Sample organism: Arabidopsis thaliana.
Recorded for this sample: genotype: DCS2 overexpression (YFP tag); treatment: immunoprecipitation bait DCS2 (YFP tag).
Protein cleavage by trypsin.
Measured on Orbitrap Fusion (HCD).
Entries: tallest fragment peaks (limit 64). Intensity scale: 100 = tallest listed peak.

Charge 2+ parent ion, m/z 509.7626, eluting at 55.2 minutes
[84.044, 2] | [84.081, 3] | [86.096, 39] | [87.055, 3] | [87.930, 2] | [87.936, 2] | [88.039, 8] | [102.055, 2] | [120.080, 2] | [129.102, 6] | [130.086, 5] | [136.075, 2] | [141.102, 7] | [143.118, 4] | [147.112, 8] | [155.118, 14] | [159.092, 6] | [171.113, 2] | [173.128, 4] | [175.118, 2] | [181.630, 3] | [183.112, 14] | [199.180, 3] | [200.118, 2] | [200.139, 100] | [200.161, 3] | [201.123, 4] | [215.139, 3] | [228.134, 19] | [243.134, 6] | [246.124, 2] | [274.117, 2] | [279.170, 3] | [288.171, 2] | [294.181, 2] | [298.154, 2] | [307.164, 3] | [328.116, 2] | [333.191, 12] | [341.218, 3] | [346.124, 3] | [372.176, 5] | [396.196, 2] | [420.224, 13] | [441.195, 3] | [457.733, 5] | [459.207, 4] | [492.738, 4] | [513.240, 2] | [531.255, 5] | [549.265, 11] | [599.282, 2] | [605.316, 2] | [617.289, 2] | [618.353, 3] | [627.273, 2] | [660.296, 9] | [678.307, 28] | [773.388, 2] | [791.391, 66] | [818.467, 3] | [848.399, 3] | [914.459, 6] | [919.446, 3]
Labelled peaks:
147.112,y(1)
333.191,y(2)
420.224,y(3)
549.265,y(4)
678.307,y(5)
791.391,y(6)
396.196,y(6)^2
228.134,b(2)
341.218,b(3)
129.102,y(1)-18
130.086,y(1)-17
531.255,y(4)-18
660.296,y(5)-18
773.388,y(6)-18
87.055,a(1)
200.139,a(2)
215.139,int. IE-28
243.134,int. IE
246.124,int. SW-28
274.117,int. SW
328.116,int. EES-18
346.124,int. EES
372.176,int. IEE
459.207,int. IEES
84.044,immonium E-18
84.081,immonium K-17
86.096,immonium L/I
102.055,immonium E
159.092,immonium W
What it could be:
  NIIEESWK - high
PTMs: none
Molecular formula: C46H71N11O15
Calculated mass: 1017.5131 Da
Error: -2.4 ppm
Intensity explained: 74%
Bonds covered: 6 of 7
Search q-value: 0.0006
Neutral mass: 1017.511 Da